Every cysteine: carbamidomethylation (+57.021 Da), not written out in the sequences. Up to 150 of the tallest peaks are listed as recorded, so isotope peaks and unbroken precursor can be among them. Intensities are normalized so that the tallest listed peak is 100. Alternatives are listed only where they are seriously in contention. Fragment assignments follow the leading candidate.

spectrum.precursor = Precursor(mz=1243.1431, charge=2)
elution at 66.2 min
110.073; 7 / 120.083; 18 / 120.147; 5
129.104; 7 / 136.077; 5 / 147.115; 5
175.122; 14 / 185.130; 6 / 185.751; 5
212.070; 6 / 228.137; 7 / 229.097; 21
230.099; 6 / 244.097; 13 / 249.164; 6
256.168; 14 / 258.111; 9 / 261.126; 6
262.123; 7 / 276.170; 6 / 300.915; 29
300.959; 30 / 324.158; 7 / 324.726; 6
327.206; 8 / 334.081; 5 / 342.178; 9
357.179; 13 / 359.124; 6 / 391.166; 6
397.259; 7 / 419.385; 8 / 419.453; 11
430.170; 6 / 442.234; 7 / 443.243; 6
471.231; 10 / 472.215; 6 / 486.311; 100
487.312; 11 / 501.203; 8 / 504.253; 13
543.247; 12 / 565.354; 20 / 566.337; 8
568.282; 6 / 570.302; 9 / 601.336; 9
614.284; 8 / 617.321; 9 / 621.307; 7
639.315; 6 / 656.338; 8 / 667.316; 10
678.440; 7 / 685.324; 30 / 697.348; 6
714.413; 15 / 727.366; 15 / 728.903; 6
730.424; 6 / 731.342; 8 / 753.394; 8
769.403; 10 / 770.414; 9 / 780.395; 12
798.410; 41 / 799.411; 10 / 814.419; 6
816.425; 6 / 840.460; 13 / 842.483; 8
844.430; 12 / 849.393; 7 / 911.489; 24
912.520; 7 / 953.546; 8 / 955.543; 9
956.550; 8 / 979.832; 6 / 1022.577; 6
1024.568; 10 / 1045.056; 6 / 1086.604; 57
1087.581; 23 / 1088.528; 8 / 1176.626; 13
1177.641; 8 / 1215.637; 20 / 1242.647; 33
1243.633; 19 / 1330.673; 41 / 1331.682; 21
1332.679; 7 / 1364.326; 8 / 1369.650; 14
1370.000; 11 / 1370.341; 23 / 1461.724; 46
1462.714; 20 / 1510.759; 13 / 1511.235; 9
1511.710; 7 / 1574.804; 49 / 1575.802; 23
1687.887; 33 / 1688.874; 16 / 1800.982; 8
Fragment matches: 120.083 (imm. F); 175.122 (y(1)); 185.130 (b(2)); 244.097 (int(DQ)); 256.168 (b(3)); 258.111 (int(AAD)); 276.170 (y(2)); 327.206 (b(4)); 357.179 (int(QDI)); 359.124 (int(DQD)); 442.234 (b(5)); 486.311 (y(4)); 487.312 (y(4) isotope); 570.302 (b(6)); 601.336 (y(5)); 667.316 (b(7)-H2O); 685.324 (b(7)); 714.413 (y(6)); 770.414 (a(8)); 780.395 (b(8)-H2O); 798.410 (b(8)); 799.411 (b(8) isotope); 842.483 (y(8)); 911.489 (b(9)); 1024.568 (b(10)); 1086.604 (y(10)); 1215.637 (y(11)); 1330.673 (y(12)); 1331.682 (y(12) isotope); 1332.679 (y(12) 2nd isotope); 1461.724 (y(13)); 1574.804 (y(14)); 1575.802 (y(14) isotope); 1687.887 (y(15)); 1800.982 (y(16))
Best hit: ALAADQDIILMDEPFGALDPITR
Certainty: very likely
Mods: none
Chemical formula: C110H177N27O36S
Theoretical neutral mass: 2484.2570 Da
Neutral mass: 2484.272 Da

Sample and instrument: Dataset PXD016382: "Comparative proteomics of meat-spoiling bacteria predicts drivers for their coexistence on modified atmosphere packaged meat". The peptides come from proteins digested with trypsin. Peptides were fragmented with HCD and the spectra were recorded on Q Exactive HF-X.